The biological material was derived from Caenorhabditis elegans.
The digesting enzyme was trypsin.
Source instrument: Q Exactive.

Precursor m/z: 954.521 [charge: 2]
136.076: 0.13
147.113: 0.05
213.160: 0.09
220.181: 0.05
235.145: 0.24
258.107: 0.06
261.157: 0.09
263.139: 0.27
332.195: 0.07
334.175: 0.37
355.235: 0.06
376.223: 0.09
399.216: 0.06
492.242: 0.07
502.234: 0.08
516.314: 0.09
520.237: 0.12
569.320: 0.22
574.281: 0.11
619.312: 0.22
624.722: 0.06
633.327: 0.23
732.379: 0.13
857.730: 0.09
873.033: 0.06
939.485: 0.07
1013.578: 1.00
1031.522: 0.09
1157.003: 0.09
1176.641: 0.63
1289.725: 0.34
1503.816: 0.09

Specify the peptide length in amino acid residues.
Residue count: 18.

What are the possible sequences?
VYAADVLYPMAVVALANK, very high

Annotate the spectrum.
147.113: y1; 261.157: y2; 332.195: y3; 516.314: y5; 1013.578: y10; 1176.641: y11; 1289.725: y12; 1503.816: y14; 263.139: b2; 334.175: b3; 520.237: b5; 619.312: b6; 732.379: b7; 502.234: b5-H2O; 235.145: a2; 492.242: a5; 213.160: internal VL; 258.107: internal AAD; 355.235: internal VALA; 376.223: internal VLY; 136.076: Y immonium

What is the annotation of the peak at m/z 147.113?
m/z 147.113 represents y1, namely the last residue (K), charge 1+.

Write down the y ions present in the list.
y1, y2, y3, y5, y10, y11, y12 and y14.

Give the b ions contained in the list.
b2, b3, b5, b6 and b7.